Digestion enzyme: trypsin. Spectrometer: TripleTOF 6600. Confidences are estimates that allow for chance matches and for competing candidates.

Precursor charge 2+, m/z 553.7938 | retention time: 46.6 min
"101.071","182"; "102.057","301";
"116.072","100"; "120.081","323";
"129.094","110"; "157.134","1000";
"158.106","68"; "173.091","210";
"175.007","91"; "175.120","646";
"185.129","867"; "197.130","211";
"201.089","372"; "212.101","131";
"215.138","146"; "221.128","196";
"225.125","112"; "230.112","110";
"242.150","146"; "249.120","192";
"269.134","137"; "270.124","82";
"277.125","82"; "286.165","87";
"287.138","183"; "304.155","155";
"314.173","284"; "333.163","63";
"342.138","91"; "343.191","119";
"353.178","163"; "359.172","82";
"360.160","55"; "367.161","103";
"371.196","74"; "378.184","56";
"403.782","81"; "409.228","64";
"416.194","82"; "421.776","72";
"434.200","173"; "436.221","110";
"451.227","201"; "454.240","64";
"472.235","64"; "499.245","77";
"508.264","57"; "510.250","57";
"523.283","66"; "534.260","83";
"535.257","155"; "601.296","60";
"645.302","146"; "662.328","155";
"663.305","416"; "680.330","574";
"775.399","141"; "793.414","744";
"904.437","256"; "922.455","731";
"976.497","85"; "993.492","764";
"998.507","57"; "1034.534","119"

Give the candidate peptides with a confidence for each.
IAELQTFER
Certainty: secure, 99%

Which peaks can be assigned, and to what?
ion	m/z
immonium Q	101.071
immonium F	120.081
a2	157.134
y1	175.120
b2	185.129
internal QT-H2O	212.101
internal TF-CO	221.128
internal QT	230.112
internal LQ	242.150
internal TF	249.120
b3	314.173
y3-NH3	434.200
y3	451.227
internal ELQT	472.235
y4-H2O	534.260
y5-H2O	662.328
y5-NH3	663.305
y5	680.330
y6-H2O	775.399
y6	793.414
y7-H2O	904.437
y7	922.455
y8	993.492

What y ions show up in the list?
y1, y3, y5, y6, y7 and y8.

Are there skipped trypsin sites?
Count: 0.

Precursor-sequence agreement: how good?
The calculated value is m/z 553.7957, and the resulting error is -3.4 ppm.

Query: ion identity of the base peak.
The ion at m/z 157.134 is a2, corresponding to the first 2 residues (IA), charge 1+, minus CO.